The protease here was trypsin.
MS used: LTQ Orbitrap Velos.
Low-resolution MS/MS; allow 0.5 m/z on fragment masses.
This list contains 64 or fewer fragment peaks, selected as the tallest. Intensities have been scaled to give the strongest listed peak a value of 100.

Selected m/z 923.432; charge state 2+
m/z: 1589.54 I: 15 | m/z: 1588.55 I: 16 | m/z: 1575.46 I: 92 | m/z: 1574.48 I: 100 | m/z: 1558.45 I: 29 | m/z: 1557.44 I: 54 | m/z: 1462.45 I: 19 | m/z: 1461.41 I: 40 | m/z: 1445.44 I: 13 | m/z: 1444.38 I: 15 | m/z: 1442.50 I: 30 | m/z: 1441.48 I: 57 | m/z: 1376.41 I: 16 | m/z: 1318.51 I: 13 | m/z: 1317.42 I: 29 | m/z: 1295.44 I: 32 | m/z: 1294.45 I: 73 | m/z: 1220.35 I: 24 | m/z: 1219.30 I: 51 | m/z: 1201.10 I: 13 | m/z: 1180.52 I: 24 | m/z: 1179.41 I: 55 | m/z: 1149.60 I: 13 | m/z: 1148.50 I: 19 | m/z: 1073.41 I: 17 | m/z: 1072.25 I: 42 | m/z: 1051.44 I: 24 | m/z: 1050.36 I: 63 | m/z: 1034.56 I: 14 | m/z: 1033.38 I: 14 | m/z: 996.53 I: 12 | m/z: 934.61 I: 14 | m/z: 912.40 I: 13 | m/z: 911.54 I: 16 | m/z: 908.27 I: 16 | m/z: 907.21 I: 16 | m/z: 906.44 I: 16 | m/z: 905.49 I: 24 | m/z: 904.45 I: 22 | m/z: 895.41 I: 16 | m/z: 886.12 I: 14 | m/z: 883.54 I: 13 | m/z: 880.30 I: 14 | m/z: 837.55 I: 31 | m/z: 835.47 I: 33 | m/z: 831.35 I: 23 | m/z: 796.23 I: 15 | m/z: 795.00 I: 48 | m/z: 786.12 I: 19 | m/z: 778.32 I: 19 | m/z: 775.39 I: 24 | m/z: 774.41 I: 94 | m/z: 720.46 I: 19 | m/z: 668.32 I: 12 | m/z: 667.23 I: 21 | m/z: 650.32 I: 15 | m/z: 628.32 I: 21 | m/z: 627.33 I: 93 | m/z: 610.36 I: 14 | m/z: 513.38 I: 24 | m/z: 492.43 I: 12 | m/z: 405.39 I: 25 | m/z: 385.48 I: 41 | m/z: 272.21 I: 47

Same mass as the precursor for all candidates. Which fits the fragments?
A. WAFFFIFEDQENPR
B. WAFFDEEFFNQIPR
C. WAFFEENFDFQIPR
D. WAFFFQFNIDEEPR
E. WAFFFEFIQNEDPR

B (WAFFDEEFFNQIPR).

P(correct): 99%
Fragment assignments: 272.21 (y2); 627.33 (y5); 628.32 (y5 13C); 667.23 (b5); 774.41 (y6); 775.39 (y6 13C); 795.00 (y12(2+)); 1033.38 (y8-NH3); 1050.36 (y8); 1051.44 (y8 13C); 1072.25 (b8); 1073.41 (b8 13C); 1179.41 (y9); 1180.52 (y9 13C); 1219.30 (b9); 1220.35 (b9 13C); 1294.45 (y10); 1295.44 (y10 13C); 1441.48 (y11); 1442.50 (y11 13C); 1444.38 (b11-NH3); 1445.44 (b11-NH3 13C); 1461.41 (b11); 1462.45 (b11 13C); 1574.48 (b12); 1575.46 (b12 13C); 1588.55 (y12); 1589.54 (y12 13C)